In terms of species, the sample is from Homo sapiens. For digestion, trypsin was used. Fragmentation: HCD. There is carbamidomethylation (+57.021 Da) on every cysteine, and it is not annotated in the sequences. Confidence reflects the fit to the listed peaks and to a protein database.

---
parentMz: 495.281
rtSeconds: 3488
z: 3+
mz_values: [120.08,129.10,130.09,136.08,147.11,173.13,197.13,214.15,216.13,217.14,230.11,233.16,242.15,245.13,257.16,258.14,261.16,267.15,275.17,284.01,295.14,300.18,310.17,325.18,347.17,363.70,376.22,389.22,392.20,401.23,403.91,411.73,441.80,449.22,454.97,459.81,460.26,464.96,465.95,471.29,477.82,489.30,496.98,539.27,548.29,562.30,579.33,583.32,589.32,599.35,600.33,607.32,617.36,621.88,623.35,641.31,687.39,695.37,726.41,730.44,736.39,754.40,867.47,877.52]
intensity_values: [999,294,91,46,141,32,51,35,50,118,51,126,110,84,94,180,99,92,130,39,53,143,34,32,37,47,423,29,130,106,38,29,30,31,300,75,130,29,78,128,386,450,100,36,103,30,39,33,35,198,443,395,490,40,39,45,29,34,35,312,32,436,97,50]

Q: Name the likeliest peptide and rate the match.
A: SKMLFFLQLTQK
Est. probability: 0.99
Runners-up: nothing close

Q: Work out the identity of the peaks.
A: imm. F 120.08, y1-H2O+ 129.10, y1-NH3+ 130.09, y1+ 147.11, internal LQ-CO 214.15, b2+ 216.13, internal ML-CO 217.14, internal TQ 230.11, internal LF-CO 233.16, internal LQ 242.15, internal ML 245.13, y2-H2O+ 257.16, y2-NH3+ 258.14, internal LF 261.16, internal FF-CO 267.15, y2+ 275.17, internal FF 295.14, y5-H2O++ 300.18, b3+ 347.17, y3+ 376.22, internal FLQ 389.22, internal MLF 392.20, b4+ 460.26, y4-H2O+ 471.29, y4+ 489.30, internal MLFF 539.27, a5+ 579.33, b5-H2O+ 589.32, y5-H2O+ 599.35, y5-NH3+ 600.33, b5+ 607.32, y5+ 617.36, y6+ 730.44, b6-H2O+ 736.39, b6+ 754.40, b7+ 867.47, y7+ 877.52

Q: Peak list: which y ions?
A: y1, y2, y3, y4, y5, y6 and y7.

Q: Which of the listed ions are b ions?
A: b2, b3, b4, b5, b6 and b7.

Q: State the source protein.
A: Mediator of RNA polymerase II transcription subunit 14 (MED14, O60244), residues 1361 to 1372.